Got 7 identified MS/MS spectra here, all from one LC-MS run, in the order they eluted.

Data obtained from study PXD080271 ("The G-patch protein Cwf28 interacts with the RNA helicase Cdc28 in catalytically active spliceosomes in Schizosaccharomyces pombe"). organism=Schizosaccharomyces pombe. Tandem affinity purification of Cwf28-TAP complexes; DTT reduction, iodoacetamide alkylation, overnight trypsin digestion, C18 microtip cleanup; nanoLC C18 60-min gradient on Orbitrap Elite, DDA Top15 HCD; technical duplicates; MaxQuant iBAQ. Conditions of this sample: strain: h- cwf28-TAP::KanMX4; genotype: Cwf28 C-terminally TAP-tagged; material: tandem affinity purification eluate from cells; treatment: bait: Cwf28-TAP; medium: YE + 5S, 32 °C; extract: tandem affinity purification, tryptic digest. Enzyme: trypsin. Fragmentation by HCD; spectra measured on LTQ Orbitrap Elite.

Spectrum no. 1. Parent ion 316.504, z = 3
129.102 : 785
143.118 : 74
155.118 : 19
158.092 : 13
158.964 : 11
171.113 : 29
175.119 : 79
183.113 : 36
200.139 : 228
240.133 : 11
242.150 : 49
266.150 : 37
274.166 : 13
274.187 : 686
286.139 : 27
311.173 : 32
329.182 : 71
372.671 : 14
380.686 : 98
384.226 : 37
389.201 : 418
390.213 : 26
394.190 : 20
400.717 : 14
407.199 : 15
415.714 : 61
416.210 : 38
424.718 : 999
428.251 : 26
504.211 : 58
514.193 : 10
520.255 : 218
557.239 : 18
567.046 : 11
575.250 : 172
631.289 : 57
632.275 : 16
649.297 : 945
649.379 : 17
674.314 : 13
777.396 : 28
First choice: VAKEMDVR - confident
Calculated monoisotopic mass: 946.4906 Da
Matched intensity: 75%
Bonds covered: 6 of 7
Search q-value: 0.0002
Species: Schizosaccharomyces pombe
Order taken from the database: M5-D6
Annotation:
175.119,y_1 +R
274.187,y_2 +V
520.255,y_4 +MD
649.297,y_5 +E
777.396,y_6 +K
389.201,y_6++
424.718,y_7++ +A
171.113,b_2 +VA
428.251,b_4 +KE
674.314,b_6 +MD
158.092,y_1-NH3
631.289,y_5-H2O
632.275,y_5-NH3
380.686,y_6-NH3++
415.714,y_7-H2O++
143.118,a_2
200.139,internal AK
311.173,internal AKE-H2O
329.182,internal AKE
504.211,internal KEMD

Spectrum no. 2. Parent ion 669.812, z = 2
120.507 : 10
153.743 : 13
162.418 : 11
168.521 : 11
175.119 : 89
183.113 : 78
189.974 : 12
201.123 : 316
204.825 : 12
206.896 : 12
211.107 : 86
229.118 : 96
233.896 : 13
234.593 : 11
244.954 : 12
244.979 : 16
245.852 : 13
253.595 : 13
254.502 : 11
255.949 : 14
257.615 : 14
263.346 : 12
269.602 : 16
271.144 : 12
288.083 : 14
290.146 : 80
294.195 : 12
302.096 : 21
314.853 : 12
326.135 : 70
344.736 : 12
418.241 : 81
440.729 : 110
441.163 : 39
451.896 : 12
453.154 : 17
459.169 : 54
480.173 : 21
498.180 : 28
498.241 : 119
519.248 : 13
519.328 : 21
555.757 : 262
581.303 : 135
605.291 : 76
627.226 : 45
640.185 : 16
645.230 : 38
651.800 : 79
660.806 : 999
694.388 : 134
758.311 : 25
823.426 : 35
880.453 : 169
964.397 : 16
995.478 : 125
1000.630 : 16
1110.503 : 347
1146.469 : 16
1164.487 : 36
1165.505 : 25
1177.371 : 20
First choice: EVDDGELYKDR - confident
Calculated monoisotopic mass: 1337.6099 Da
Matched intensity: 85%
Bonds covered: 10 of 10
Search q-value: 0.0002
Species: Schizosaccharomyces pombe
Order taken from the database: none
Annotation:
175.119,y_1 +R
290.146,y_2 +D
418.241,y_3 +K
581.303,y_4 +Y
694.388,y_5 +L
823.426,y_6 +E
880.453,y_7 +G
440.729,y_7++
995.478,y_8 +D
498.241,y_8++
1110.503,y_9 +D
555.757,y_9++
605.291,y_10++ +V
229.118,b_2 +EV
459.169,b_4 +DD
645.230,b_6 +GE
758.311,b_7 +L
211.107,b_2-H2O
326.135,b_3-H2O
441.163,b_4-H2O
498.180,b_5-H2O
627.226,b_6-H2O
201.123,a_2
660.806,prec-H2O++
288.083,internal DDG
302.096,internal DGE

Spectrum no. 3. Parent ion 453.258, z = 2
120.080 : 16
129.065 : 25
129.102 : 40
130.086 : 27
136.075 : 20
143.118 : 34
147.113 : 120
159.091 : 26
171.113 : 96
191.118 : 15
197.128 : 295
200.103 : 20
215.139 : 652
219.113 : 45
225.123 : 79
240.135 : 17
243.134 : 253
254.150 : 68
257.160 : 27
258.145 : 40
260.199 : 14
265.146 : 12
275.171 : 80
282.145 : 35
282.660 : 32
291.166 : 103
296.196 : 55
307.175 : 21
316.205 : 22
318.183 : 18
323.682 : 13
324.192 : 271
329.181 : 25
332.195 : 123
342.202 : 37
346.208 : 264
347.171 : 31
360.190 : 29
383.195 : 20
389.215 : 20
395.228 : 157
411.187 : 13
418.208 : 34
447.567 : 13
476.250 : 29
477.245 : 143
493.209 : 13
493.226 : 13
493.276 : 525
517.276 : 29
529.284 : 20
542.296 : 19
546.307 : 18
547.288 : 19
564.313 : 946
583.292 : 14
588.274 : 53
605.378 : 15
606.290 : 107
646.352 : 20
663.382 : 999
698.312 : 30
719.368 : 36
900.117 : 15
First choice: EIVAFAQK - confident
Calculated monoisotopic mass: 904.5018 Da
Matched intensity: 80%
Bonds covered: 6 of 7
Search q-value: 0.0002
Species: Schizosaccharomyces pombe
Order taken from the database: E1-I2
Annotation:
147.113,y_1 +K
275.171,y_2 +Q
346.208,y_3 +A
493.276,y_4 +F
564.313,y_5 +A
282.660,y_5++
663.382,y_6 +V
332.195,y_6++
243.134,b_2 +EI
342.202,b_3 +V
129.102,y_1-H2O
130.086,y_1-NH3
257.160,y_2-H2O
258.145,y_2-NH3
329.181,y_3-NH3
476.250,y_4-NH3
547.288,y_5-NH3
646.352,y_6-NH3
323.682,y_6-NH3++
225.123,b_2-H2O
324.192,b_3-H2O
395.228,b_4-H2O
542.296,b_5-H2O
215.139,a_2
143.118,internal VA-CO
171.113,internal VA
191.118,internal AF-CO
200.103,internal AQ
219.113,internal AF
318.183,internal VAF
347.171,internal FAQ
389.215,internal VAFA
418.208,internal AFAQ
120.080,F immonium

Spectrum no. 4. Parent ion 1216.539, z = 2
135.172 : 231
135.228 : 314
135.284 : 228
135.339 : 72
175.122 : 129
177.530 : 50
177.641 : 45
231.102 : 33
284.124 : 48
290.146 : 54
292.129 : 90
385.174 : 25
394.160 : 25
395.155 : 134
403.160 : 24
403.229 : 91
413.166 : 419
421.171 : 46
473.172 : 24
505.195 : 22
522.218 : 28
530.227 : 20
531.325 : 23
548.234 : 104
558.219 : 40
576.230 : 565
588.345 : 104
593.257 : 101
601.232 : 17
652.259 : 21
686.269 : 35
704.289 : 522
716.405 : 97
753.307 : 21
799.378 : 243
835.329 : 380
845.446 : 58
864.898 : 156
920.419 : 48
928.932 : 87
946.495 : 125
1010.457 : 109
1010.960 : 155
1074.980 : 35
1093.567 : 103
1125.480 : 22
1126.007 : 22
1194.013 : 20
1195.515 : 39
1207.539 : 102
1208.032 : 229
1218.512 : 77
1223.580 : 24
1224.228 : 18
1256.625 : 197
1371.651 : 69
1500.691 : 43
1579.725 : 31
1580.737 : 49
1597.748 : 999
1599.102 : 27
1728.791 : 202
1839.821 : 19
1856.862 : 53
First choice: [-17.0265]-QATEYQMPEDYFTEQGKLDR - confident
Calculated monoisotopic mass: 2431.0638 Da
Matched intensity: 80%
Bonds covered: 16 of 19
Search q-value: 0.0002
Species: Schizosaccharomyces pombe
Order taken from the database: Q1-T3, D19-R20
Annotation:
290.146,y_2 +DR
403.229,y_3 +L
531.325,y_4 +K
588.345,y_5 +G
716.405,y_6 +Q
845.446,y_7 +E
946.495,y_8 +T
1093.567,y_9 +F
1256.625,y_10 +Y
1371.651,y_11 +D
1500.691,y_12 +E
1597.748,y_13 +P
799.378,y_13++
1728.791,y_14 +M
864.898,y_14++
1856.862,y_15 +Q
928.932,y_15++
1010.457,y_16++ +Y
1074.980,y_17++ +E
284.124,b_3 +[-17.0265]-QAT
413.166,b_4 +E
576.230,b_5 +Y
704.289,b_6 +Q
835.329,b_7 +M
1579.725,y_13-H2O
1839.821,y_15-NH3
920.419,y_15-NH3++
395.155,b_4-H2O
558.219,b_5-H2O
385.174,a_4
548.234,a_5
1207.539,prec-H2O++
1208.032,prec-NH3++
292.129,internal YQ
394.160,internal TEY
403.160,internal EYQ-H2O
421.171,internal EYQ
473.172,internal MPED
505.195,internal PEDY
522.218,internal TEYQ
652.259,internal PEDYF
753.307,internal PEDYFT
1010.960,y_16++ M+1
1580.737,y_13-H2O M+1

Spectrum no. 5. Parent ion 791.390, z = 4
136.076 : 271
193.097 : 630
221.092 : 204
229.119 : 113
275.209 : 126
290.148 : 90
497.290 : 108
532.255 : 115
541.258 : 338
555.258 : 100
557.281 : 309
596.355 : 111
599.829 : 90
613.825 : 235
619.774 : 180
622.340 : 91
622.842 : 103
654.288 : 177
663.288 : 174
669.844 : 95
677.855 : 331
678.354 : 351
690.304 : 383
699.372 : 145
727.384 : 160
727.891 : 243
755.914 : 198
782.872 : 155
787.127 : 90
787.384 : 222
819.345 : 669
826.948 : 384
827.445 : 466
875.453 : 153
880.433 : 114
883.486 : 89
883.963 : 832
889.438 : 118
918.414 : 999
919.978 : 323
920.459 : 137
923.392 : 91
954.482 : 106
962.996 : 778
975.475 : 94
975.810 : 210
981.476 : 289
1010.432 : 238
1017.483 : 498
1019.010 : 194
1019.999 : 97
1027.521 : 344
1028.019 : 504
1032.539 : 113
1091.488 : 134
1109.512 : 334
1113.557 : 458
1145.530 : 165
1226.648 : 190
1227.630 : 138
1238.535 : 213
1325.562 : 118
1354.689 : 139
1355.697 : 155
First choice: GYGFVHFDSVESANAAIEHVNGMLLNDKK - probable
Calculated monoisotopic mass: 3161.5240 Da
Matched intensity: 51%
Bonds covered: 13 of 28
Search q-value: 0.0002
Species: Schizosaccharomyces pombe
Order taken from the database: G1-Y2, G3-V5, H6-D8, E18-V20, N21-D27
Annotation:
275.209,y_2 +KK
1032.539,y_9
699.372,y_12++ +EHV
755.914,y_13++ +I
826.948,y_15++ +AA
883.963,y_16++ +N
962.996,y_18++ +SA
1027.521,y_19++ +E
880.433,y_24+++
981.476,y_27+++ +GFV
221.092,b_2 +GY
923.392,b_8
1010.432,b_9 +S
1109.512,b_10 +V
555.258,b_10++
1238.535,b_11 +E
619.774,b_11++
1325.562,b_12 +S
663.288,b_12++
875.453,y_16-NH3++
954.482,y_18-NH3++
1019.010,y_19-NH3++
1091.488,b_10-H2O
654.288,b_12-H2O++
193.097,a_2
787.127,prec-NH3++++
229.119,internal VE
136.076,Y immonium
787.384,prec-NH3++++ M+1
827.445,y_15++ M+1
1028.019,y_19++ M+1
Further peaks fit a co-eluting peptide: FVHLVSTVDDLQVVEDDAVDR (3+), giving y_2 290.148, b_4 497.290, b_5 596.355, y_6 690.304, y_7 819.345, y_8 918.414, y_9 1017.483, b_10 1113.557, b_12 1354.689

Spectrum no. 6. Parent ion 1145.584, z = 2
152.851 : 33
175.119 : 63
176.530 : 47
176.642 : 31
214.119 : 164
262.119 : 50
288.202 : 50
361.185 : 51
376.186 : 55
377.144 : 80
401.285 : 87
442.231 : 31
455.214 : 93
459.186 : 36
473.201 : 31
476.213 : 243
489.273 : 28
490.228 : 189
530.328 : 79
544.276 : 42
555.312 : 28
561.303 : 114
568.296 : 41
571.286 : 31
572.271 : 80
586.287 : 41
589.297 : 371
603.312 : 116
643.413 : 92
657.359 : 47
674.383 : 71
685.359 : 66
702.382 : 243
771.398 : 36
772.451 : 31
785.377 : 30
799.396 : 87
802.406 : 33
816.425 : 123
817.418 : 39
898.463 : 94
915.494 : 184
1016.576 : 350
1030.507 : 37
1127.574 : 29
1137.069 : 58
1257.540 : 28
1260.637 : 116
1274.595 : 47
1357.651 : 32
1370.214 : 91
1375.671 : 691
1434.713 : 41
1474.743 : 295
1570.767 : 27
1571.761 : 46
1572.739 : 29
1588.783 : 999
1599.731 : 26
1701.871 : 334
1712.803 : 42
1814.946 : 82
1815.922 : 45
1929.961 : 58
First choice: VNFDLINVDDEPFELELLR - confident
Calculated monoisotopic mass: 2289.1529 Da
Matched intensity: 85%
Bonds covered: 15 of 18
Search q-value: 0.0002
Species: Schizosaccharomyces pombe
Order taken from the database: V1-N2, D10-E11, P12-F13
Annotation:
175.119,y_1 +R
288.202,y_2 +L
401.285,y_3 +L
530.328,y_4 +E
643.413,y_5 +L
772.451,y_6 +E
1016.576,y_8 +PF
1260.637,y_10 +DE
1375.671,y_11 +D
1474.743,y_12 +V
1588.783,y_13 +N
1701.871,y_14 +I
1814.946,y_15 +L
1929.961,y_16 +D
214.119,b_2 +VN
361.185,b_3 +F
476.213,b_4 +D
589.297,b_5 +L
702.382,b_6 +I
816.425,b_7 +N
915.494,b_8 +V
1030.507,b_9 +D
1274.595,b_11 +DE
1357.651,y_11-H2O
1570.767,y_13-H2O
1571.761,y_13-NH3
459.186,b_4-NH3
571.286,b_5-H2O
572.271,b_5-NH3
685.359,b_6-NH3
799.396,b_7-NH3
898.463,b_8-NH3
561.303,a_5
674.383,a_6
1137.069,prec-NH3++
262.119,internal NF
376.186,internal FDL
377.144,internal NFD
442.231,internal INVD
489.273,internal FDLI
490.228,internal NFDL

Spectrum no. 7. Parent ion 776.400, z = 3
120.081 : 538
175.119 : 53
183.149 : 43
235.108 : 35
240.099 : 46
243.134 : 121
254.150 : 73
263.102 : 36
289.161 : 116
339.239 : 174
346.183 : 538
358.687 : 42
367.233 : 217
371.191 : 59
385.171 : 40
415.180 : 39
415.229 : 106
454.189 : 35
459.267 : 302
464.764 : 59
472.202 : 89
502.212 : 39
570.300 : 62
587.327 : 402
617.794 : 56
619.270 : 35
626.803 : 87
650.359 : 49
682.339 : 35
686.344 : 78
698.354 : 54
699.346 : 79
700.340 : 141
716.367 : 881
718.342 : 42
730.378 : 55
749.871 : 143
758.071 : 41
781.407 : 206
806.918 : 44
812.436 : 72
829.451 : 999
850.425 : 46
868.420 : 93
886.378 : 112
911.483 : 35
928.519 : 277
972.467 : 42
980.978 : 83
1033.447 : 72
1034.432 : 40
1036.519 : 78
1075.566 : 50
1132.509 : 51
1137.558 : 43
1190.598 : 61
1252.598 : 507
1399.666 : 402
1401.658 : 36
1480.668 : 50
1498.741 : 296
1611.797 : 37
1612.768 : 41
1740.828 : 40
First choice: VGPLPWMSPATDFVIEQLGNR - confident
Calculated monoisotopic mass: 2326.1780 Da
Matched intensity: 81%
Bonds covered: 15 of 20
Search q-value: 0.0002
Species: Schizosaccharomyces pombe
Order taken from the database: V1-P3, P5-W6, P9-A10, T11-D12
Annotation:
175.119,y_1 +R
289.161,y_2 +N
346.183,y_3 +G
459.267,y_4 +L
587.327,y_5 +Q
716.367,y_6 +E
358.687,y_6++
829.451,y_7 +I
415.229,y_7++
928.519,y_8 +V
464.764,y_8++
730.378,y_13++
980.978,y_17++
254.150,b_3 +VGP
367.233,b_4 +L
650.359,b_6 +PW
781.407,b_7 +M
1036.519,b_10 +SPA
1252.598,b_12 +TD
1399.666,b_13 +F
1498.741,b_14 +V
570.300,y_5-NH3
698.354,y_6-H2O
699.346,y_6-NH3
911.483,y_8-NH3
972.467,y_17-NH3++
850.425,b_8-H2O
339.239,a_4
235.108,internal DF-CO
243.134,internal IE
263.102,internal DF
371.191,internal IEQ
385.171,internal PATD
415.180,internal PWM
502.212,internal PWMS
120.081,F immonium